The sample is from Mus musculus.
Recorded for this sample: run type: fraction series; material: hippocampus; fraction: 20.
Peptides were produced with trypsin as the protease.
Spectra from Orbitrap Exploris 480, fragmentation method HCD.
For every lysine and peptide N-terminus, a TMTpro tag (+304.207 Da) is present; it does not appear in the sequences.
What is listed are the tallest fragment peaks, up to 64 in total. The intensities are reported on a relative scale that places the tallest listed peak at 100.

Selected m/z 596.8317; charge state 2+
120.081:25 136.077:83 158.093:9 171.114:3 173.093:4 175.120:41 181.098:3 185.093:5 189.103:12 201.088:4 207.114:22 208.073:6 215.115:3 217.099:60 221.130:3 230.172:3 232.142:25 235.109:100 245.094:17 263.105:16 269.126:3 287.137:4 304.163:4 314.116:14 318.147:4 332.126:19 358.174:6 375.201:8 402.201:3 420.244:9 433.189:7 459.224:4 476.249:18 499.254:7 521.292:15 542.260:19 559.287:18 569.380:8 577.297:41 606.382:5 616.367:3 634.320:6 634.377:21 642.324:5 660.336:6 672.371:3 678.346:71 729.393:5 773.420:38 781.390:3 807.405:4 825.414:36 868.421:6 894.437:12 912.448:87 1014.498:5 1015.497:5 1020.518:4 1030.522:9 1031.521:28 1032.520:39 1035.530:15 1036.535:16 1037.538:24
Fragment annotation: y1 = 175.12, y2 = 232.14, y5 = 559.29, y6 = 672.37, y7 = 773.42, b1 = 420.24, b2 = 521.29, b3 = 634.38, y1-NH3 = 158.09, y2-NH3 = 215.12, y5-NH3 = 542.26, b3-H2O = 616.37, a3 = 606.38
Assignment: DTIPTEGR (prob. 0.98)
Molecular formula: C44[13C]7H86N12[15N]2O18
Calculated mass: 1191.6420 Da
Intensity explained: 19%
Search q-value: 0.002
Protein match: Adenomatous polyposis coli protein (Apc, Q61315)
Protein's organism: Mus musculus
Measured neutral mass: 1191.649 Da